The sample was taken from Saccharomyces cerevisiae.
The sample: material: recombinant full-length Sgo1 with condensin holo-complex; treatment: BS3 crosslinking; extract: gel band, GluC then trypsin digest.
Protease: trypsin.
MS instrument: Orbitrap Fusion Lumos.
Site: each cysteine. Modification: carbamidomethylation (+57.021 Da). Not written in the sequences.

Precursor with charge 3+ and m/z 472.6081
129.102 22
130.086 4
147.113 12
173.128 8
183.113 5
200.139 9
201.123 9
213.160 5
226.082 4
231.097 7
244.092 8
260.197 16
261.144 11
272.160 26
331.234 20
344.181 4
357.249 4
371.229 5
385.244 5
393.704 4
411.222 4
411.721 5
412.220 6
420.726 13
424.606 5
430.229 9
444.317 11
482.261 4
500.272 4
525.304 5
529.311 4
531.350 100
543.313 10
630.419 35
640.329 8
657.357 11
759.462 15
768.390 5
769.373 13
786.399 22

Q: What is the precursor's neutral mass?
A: Subtract 1.00728 from the m/z and multiply the result by 3: 1414.802 Da.

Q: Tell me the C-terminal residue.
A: Lysine, i.e. K.

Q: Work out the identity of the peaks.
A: 147.11 [y1+], 260.20 [y2+], 331.23 [y3+], 444.32 [y4+], 531.35 [y5+], 630.42 [y6+], 759.46 [y7+], 200.14 [b2+], 430.23 [b4+], 543.31 [b5+], 272.16 [b5++], 657.36 [b6+], 786.40 [b7+], 393.70 [b7++], 129.10 [y1-H2O+], 130.09 [y1-NH3+], 371.23 [y7-H2O++], 183.11 [b2-NH3+], 412.22 [b4-H2O+], 525.30 [b5-H2O+], 640.33 [b6-NH3+], 768.39 [b7-H2O+], 769.37 [b7-NH3+], 173.13 [int(SL-CO)], 201.12 [int(SL)], 226.08 [int(NE-H2O)], 231.10 [int(TE)], 244.09 [int(NE)], 344.18 [int(TEL)], 385.24 [int(SLAI)]

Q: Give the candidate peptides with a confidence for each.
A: {"AKTELNEVSLAIK": "99%"}

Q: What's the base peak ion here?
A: m/z 531.350: y5+, the last 5 residues (SLAIK), charge 1+.

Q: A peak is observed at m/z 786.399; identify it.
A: The signal at m/z 786.399 is annotated b7+: the first 7 residues (AKTELNE), charge 1+.

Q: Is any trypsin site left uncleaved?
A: 1 missed, following K2.

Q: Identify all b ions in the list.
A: b2, b4, b5, b6 and b7.